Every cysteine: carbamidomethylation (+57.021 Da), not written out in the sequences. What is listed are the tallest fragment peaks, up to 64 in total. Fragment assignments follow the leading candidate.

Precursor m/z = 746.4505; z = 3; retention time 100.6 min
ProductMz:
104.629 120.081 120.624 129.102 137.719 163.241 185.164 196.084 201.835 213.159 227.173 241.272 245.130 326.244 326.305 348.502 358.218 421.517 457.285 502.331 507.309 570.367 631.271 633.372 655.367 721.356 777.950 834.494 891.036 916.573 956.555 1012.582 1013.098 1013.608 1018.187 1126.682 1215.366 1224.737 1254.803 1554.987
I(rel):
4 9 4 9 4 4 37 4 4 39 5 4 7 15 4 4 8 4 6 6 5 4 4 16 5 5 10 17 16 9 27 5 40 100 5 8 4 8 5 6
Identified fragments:
y4: 502.331
y5 +M: 633.372
y8 +GLL: 916.573
y9 +P: 1013.608
y9²⁺: 507.309
y10 +L: 1126.682
y11 +K: 1254.803
y14²⁺ +NGE: 777.950
y15²⁺ +L: 834.494
y16²⁺ +I: 891.036
y17²⁺ +M: 956.555
y18²⁺ +I: 1013.098
b2 +VI: 213.159
b3 +I: 326.244
b4 +M: 457.285
b5 +I: 570.367
b11: 1224.737
a2: 185.164
II internal: 227.173
IM internal: 245.130
Best match: VIIMILNGEKLPGLLMTIIR (almost certain)
Modifications: none | Formula: C103H185N25O25S2 | Monoisotopic mass: 2236.3415 Da | Precursor error: -5.3 ppm | Matched intensity: 79% | Bond coverage: 11 of 19 | Protein's organism: Homo sapiens | Observed mass: 2236.330 Da | Residues whose order the peaks leave open: V1-I2, N7-E9, G13-L15, T17-R20

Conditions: The sample was prepared from Homo sapiens. Cleaved with trypsin. Fragmentation was carried out by HCD.